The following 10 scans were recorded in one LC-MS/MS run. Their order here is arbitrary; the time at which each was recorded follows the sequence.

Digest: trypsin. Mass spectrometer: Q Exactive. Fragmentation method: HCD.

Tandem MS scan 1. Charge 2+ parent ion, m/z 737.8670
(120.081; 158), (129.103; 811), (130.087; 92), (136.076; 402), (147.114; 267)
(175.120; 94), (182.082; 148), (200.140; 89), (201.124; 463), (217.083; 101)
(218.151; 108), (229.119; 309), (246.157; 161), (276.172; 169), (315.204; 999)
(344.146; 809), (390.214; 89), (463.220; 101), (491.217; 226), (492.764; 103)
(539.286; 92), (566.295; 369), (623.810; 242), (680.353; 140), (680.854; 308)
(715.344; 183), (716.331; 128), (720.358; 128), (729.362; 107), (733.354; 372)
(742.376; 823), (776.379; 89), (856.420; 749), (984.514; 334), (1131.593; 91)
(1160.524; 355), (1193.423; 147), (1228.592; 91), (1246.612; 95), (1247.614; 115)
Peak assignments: 147.114 (y1) | 218.151 (y2) | 315.204 (y3) | 742.376 (y7) | 856.420 (y8) | 984.514 (y9) | 492.764 (y9++) | 1131.593 (y10) | 566.295 (y10++) | 1246.612 (y11) | 623.810 (y11++) | 680.353 (y12++) | 229.119 (b2) | 344.146 (b3) | 491.217 (b4) | 733.354 (b6) | 1160.524 (b10) | 129.103 (y1-H2O) | 130.087 (y1-NH3) | 200.140 (y2-H2O) | 1228.592 (y11-H2O) | 715.344 (b6-H2O) | 716.331 (b6-NH3) | 201.124 (a2) | 463.220 (a4) | 276.172 (int(FK)) | 390.214 (int(FKN)) | 120.081 (imm F) | 1247.614 (y11 iso1)
Likeliest peptide: DLDFKNPQSDPAK
Match probability: 0.99
tR = 48.8 min

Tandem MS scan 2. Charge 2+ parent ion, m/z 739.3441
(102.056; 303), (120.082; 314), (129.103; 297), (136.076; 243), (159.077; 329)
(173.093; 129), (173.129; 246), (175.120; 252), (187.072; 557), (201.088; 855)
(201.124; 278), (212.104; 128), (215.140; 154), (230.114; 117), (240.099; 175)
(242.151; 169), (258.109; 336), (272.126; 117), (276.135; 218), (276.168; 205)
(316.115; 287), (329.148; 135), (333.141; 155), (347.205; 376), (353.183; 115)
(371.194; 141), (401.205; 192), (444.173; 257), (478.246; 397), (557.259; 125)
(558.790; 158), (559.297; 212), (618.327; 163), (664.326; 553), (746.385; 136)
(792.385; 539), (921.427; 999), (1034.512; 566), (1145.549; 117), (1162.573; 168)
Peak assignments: 175.120 (y1) | 276.168 (y2) | 347.205 (y3) | 478.246 (y4) | 664.326 (y5) | 792.385 (y6) | 921.427 (y7) | 1034.512 (y8) | 1162.573 (y9) | 187.072 (b2) | 316.115 (b3) | 444.173 (b4) | 557.259 (b5) | 1145.549 (y9-NH3) | 159.077 (a2) | 173.093 (int(AT)) | 201.088 (int(AE)) | 230.114 (int(EQ-CO)) | 240.099 (int(EQ-H2O)) | 242.151 (int(QL)) | 258.109 (int(EQ)) | 329.148 (int(AEQ)) | 353.183 (int(EQL-H2O)) | 371.194 (int(EQL)) | 102.056 (imm E)
Likeliest peptide: N[+0.9840]AEQLEQWMATR
Match probability: 0.98
tR = 76.7 min

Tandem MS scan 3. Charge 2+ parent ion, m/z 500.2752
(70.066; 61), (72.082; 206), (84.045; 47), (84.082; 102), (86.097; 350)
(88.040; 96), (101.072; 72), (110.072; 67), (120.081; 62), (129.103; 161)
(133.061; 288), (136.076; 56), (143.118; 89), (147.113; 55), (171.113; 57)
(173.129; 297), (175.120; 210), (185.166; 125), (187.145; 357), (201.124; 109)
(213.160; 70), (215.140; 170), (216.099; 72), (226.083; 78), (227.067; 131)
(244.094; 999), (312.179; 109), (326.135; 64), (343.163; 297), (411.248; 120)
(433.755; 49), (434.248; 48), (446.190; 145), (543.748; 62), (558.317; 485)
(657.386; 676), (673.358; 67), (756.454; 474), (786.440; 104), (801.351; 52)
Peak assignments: 175.120 (y1) | 312.179 (y2) | 411.248 (y3) | 558.317 (y4) | 657.386 (y5) | 756.454 (y6) | 244.094 (b2) | 343.163 (b3) | 434.248 (y7-NH3++) | 226.083 (b2-H2O) | 227.067 (b2-NH3) | 326.135 (b3-NH3) | 88.040 (a1) | 216.099 (a2) | 72.082 (imm V) | 84.045 (imm Q-NH3) | 101.072 (imm Q) | 110.072 (imm H) | 120.081 (imm F)
Likeliest peptide: DQVVFVHR
Match probability: 0.99
tR = 46.7 min

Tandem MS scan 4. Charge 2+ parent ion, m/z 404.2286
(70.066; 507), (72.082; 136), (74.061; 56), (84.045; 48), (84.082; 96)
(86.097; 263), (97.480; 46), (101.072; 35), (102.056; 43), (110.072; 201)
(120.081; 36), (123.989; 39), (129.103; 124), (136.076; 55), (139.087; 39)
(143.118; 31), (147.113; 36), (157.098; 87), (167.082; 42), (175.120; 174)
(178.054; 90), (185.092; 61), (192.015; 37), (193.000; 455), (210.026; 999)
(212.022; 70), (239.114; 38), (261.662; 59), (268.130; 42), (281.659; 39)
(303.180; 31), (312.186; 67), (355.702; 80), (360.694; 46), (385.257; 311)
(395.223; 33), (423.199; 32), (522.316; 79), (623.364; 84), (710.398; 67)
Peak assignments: 175.120 (y1) | 385.257 (y3) | 522.316 (y4) | 261.662 (y4++) | 623.364 (y5) | 312.186 (y5++) | 710.398 (y6) | 355.702 (y6++) | 185.092 (b2) | 423.199 (b4) | 303.180 (y5-H2O++) | 167.082 (b2-H2O) | 268.130 (b3-H2O) | 157.098 (a2) | 395.223 (precursor-H2O++) | 239.114 (int(TH)) | 70.066 (imm P) | 74.061 (imm T) | 86.097 (imm L/I) | 110.072 (imm H)
Likeliest peptide: PSTHPIR
Match probability: 0.98
tR = 38.0 min

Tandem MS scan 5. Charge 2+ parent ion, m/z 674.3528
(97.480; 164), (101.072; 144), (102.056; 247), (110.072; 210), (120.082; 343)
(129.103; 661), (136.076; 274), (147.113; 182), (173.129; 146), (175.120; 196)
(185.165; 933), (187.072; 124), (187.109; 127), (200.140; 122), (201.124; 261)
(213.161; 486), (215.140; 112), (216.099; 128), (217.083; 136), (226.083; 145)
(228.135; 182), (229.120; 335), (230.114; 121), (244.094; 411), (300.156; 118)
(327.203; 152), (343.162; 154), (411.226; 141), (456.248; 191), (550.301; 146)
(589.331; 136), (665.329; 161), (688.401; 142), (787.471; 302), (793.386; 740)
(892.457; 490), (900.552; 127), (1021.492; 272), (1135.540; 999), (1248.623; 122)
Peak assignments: 550.301 (y4) | 665.329 (y5) | 793.386 (y6) | 892.457 (y7) | 1021.492 (y8) | 1135.540 (y9) | 1248.623 (y10) | 213.161 (b2) | 327.203 (b3) | 456.248 (b4) | 229.120 (y2-H2O) | 185.165 (a2) | 200.140 (int(LN-CO)) | 216.099 (int(NE-CO)) | 226.083 (int(NE-H2O)) | 228.135 (int(LN)) | 244.094 (int(NE)) | 343.162 (int(NEV)) | 101.072 (imm Q) | 102.056 (imm E) | 120.082 (imm F)
Likeliest peptide: VLNEVQDRFEV
Match probability: 0.99
tR = 66.6 min

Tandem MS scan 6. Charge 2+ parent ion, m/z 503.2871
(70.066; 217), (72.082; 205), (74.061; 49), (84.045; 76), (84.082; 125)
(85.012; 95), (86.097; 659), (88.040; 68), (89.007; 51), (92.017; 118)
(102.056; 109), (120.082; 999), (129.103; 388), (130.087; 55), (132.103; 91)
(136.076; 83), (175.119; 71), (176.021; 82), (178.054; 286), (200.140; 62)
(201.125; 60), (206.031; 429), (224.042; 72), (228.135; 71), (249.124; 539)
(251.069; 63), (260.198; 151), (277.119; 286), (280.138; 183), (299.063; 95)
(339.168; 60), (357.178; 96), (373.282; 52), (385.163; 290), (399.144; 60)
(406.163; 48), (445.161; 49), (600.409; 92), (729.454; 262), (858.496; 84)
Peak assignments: 132.103 (y1) | 260.198 (y2) | 373.282 (y3) | 600.409 (y5) | 729.454 (y6) | 858.496 (y7) | 277.119 (b2) | 406.163 (b3) | 249.124 (a2) | 200.140 (int(LN-CO)) | 228.135 (int(LN)) | 339.168 (int(ELN-H2O)) | 357.178 (int(ELN)) | 84.045 (imm E-H2O) | 84.082 (imm K-NH3) | 86.097 (imm L/I) | 102.056 (imm E) | 120.082 (imm F)
Likeliest peptide: FEELNLKL
Match probability: 0.99
tR = 75.8 min

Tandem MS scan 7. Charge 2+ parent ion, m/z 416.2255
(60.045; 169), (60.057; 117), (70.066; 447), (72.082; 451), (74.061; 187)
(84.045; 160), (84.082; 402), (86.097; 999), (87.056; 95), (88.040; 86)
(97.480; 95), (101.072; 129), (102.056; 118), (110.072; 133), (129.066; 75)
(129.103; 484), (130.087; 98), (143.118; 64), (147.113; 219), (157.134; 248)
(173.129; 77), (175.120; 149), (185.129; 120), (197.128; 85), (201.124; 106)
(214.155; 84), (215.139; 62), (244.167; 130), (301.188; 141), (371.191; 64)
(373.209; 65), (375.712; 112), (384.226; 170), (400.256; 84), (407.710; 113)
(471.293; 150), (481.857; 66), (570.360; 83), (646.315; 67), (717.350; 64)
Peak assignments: 147.113 (y1) | 244.167 (y2) | 301.188 (y3) | 400.256 (y4) | 471.293 (y5) | 570.360 (y6) | 129.103 (y1-H2O) | 130.087 (y1-NH3) | 384.226 (precursor-CH4SO++) | 407.710 (precursor-NH3++) | 70.066 (imm P) | 72.082 (imm V) | 84.082 (imm K-NH3) | 87.056 (imm N)
Likeliest peptide: M[+15.9949]NVAVGPK
Match probability: 0.99
tR = 35.1 min

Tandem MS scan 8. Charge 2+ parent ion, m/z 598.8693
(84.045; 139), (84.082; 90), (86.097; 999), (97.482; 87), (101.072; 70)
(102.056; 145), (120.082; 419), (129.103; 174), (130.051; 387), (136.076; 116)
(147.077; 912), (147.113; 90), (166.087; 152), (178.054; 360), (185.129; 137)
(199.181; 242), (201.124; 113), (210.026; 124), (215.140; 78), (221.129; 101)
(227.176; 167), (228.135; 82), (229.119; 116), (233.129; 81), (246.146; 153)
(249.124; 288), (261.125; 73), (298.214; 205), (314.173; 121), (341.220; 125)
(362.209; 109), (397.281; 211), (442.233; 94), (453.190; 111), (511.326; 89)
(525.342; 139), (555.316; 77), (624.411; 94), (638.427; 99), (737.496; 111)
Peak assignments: 147.077 (y1) | 246.146 (y2) | 227.176 (b2) | 298.214 (b3) | 397.281 (b4) | 638.427 (b7) | 737.496 (b8) | 130.051 (y1-NH3) | 228.135 (y2-H2O) | 229.119 (y2-NH3) | 442.233 (y4-H2O) | 199.181 (a2) | 185.129 (int(IA)) | 314.173 (int(VVD)) | 341.220 (int(AVIG)) | 84.045 (imm Q-NH3) | 86.097 (imm L/I) | 101.072 (imm Q)
Likeliest peptide: IIAVIGAVVDVQ
Match probability: 0.99
tR = 86.8 min

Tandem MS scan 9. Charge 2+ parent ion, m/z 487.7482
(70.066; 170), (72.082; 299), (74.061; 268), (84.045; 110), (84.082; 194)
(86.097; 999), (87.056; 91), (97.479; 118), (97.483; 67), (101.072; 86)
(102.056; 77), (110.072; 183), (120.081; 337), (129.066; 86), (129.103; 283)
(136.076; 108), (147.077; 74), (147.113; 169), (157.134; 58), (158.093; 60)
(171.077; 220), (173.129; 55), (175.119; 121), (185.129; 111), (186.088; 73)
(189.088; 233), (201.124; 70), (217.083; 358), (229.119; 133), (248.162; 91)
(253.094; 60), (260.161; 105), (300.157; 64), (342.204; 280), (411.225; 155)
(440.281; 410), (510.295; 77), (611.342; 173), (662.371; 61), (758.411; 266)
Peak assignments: 147.113 (y1) | 248.162 (y2) | 411.225 (y3) | 510.295 (y4) | 611.342 (y5) | 758.411 (y6) | 217.083 (b2) | 129.103 (y1-H2O) | 74.061 (a1) | 189.088 (a2) | 72.082 (imm V) | 84.082 (imm K-NH3) | 120.081 (imm F) | 136.076 (imm Y)
Likeliest peptide: TDFTVYTK
Match probability: 0.99
tR = 54.2 min

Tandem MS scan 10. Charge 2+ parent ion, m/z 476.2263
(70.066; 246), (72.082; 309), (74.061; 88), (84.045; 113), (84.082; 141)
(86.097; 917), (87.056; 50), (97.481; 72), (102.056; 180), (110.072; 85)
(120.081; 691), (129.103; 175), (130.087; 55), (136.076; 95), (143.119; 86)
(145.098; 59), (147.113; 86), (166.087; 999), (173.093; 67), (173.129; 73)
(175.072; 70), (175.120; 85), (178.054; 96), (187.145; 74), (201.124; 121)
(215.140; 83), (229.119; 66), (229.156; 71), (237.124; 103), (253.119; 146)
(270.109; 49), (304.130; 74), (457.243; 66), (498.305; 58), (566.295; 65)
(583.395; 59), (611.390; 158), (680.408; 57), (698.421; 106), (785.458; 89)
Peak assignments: 166.087 (y1) | 237.124 (y2) | 173.093 (b2) | 457.243 (b5) | 74.061 (a1) | 145.098 (a2) | 72.082 (imm V) | 84.045 (imm E-H2O) | 87.056 (imm N) | 102.056 (imm E) | 120.081 (imm F)
Likeliest peptide: TAANVEEAF
Match probability: 0.98
tR = 63.3 min